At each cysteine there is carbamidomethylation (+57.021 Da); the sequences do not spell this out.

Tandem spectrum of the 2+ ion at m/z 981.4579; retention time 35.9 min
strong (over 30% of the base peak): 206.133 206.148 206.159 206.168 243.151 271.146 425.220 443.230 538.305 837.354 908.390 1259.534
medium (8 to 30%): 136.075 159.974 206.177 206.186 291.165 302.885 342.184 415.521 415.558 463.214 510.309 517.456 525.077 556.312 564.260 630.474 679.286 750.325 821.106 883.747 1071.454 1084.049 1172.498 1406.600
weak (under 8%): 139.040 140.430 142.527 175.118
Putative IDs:
  [Delta:H(2)C(2)]-LMATLFSTYASADTGDSGK 0.90
Calculated monoisotopic mass: 1960.9088 Da
Mass error: -3.9 ppm
Share of listed intensity explained: 63%
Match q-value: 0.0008
Source protein: Myosin-6 (Myh6, Q02566)
Species: Mus musculus
Order taken from the database: L1-M2, G15-D16, S17-K19
What each peak is:
- imm Y, 136.075
- a2+, 243.151
- b2+, 271.146
- y3+, 291.165
- b3+, 342.184
- b4-H2O+, 425.220
- b4+, 443.230
- y5+, 463.214
- b5-H2O+, 538.305
- b5+, 556.312
- y6+, 564.260
- y7+, 679.286
- y8+, 750.325
- y9+, 837.354
- y10+, 908.390
- y11+, 1071.454
- y12+, 1172.498
- y13+, 1259.534
- y14+, 1406.600

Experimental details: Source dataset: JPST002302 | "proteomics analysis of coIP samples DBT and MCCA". Species: Mus musculus. Proteins were digested with trypsin. The instrument in this experiment was Q Exactive; ions were fragmented by HCD.